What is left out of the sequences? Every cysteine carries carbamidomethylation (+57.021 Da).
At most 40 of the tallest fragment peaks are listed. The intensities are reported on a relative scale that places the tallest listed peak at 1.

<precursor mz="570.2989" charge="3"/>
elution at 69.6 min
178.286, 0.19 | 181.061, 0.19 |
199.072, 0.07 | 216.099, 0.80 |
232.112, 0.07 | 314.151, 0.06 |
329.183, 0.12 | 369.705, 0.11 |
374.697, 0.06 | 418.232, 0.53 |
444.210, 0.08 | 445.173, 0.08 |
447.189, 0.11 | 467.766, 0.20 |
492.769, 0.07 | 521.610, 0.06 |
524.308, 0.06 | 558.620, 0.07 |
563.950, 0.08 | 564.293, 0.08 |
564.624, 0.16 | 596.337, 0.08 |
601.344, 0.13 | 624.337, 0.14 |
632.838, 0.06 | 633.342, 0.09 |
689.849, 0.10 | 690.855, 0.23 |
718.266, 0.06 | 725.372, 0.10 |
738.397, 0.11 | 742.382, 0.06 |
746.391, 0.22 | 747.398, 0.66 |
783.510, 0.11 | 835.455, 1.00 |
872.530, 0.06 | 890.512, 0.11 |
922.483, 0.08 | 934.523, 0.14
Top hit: SQLDW[+31.9898]LVPHQANLR
P(correct): 0.90
Next best: none in contention
PTMs: dioxidation on W5; Elemental formula: C75H117N23O23; Calculated monoisotopic mass: 1707.8693 Da; Bonds covered: 8 of 13; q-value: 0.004; Taxon: Escherichia coli
Annotation: 199.072: b2-17, 216.099: b2, 329.183: b3, 369.705: y6^2, 418.232: y7^2, 444.210: b4, 447.189: internal LDW[+31.9898], 467.766: y8^2, 524.308: y9^2, 564.293: prec-18^3, 564.624: prec-17^3, 601.344: y5, 633.342: y10^2, 690.855: y11^2, 738.397: y6, 747.398: y12^2, 835.455: y7, 934.523: y8

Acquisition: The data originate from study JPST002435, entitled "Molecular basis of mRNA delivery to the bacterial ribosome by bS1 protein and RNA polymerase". The sample derives from Escherichia coli. Recorded for this sample: fraction: peptide SEC fraction 11. The peptides result from digestion with trypsin. Run on Orbitrap Fusion Lumos, fragmented with HCD.